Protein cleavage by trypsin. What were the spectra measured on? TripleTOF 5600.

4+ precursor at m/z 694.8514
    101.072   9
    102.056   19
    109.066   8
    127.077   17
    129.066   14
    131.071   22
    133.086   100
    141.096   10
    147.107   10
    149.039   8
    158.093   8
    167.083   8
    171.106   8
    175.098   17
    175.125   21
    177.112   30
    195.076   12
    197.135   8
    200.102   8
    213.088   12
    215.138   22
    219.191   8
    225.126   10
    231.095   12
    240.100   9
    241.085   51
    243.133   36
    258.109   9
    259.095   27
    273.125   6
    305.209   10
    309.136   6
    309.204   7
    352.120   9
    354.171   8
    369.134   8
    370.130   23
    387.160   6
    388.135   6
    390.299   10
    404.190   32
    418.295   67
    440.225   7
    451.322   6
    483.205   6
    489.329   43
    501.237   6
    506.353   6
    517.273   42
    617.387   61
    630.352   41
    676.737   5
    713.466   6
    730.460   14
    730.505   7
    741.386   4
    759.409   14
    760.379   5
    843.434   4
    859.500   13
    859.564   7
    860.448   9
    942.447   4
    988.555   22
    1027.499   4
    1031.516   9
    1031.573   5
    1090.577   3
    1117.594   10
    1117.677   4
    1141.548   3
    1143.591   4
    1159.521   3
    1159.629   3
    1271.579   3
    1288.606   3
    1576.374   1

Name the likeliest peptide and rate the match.
(+304.21)-IAQLEEELEEEQGNTELINDR, 0.99

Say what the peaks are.
404.19 y3; 517.27 y4; 630.35 y5; 759.41 y6; 860.45 y7; 1031.52 y9; 1288.61 y11; 418.30 b1; 489.33 b2; 617.39 b3; 988.56 b6; 1117.59 b7; 158.09 y1-NH3; 387.16 y3-NH3; 741.39 y6-H2O; 843.43 y7-NH3; 1141.55 y10-H2O; 1271.58 y11-NH3; 390.30 a1; 388.14 internal-EEE; 305.21 intact tag

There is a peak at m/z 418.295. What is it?
At m/z 418.295 the ion is b1, which denotes the first residue (I), charge 1+.

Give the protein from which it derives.
Myosin-9 (MYH9, P35579), residues 1731 to 1751.

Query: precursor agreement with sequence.
Computed m/z 694.8502, giving +1.7 ppm error.